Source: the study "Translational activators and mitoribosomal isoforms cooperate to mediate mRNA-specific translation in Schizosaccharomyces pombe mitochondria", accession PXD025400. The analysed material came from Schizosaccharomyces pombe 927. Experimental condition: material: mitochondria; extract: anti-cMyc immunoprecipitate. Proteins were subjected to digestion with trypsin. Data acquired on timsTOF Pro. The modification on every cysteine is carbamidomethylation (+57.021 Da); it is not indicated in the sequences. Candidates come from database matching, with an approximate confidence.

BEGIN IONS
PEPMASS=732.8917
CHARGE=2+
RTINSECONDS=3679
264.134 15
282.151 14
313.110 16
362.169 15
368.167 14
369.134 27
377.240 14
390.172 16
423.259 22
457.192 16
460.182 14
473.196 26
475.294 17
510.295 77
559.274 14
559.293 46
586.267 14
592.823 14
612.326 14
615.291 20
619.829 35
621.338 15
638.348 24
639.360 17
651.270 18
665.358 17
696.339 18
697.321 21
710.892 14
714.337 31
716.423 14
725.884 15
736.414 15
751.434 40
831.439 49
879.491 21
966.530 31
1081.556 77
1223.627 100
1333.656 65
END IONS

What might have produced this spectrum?
1. IQAADSQIQSYIK - firm

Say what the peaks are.
y11 at 1223.627; y4 at 510.295; y9 at 1081.556; y12-H2O at 1333.656; y6 at 751.434; b7 at 714.337; y8 at 966.530; y5 at 638.348; y3 at 423.259; y7 at 879.491; b7-NH3 at 697.321; b7-H2O at 696.339; y11 2+ at 612.326

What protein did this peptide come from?
Chromatin modification-related protein png1 (png1, O42871), residues 44 to 56.

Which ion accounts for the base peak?
The identity of the m/z 1223.627 peak is y11: the last 11 residues (AADSQIQSYIK), charge 1+.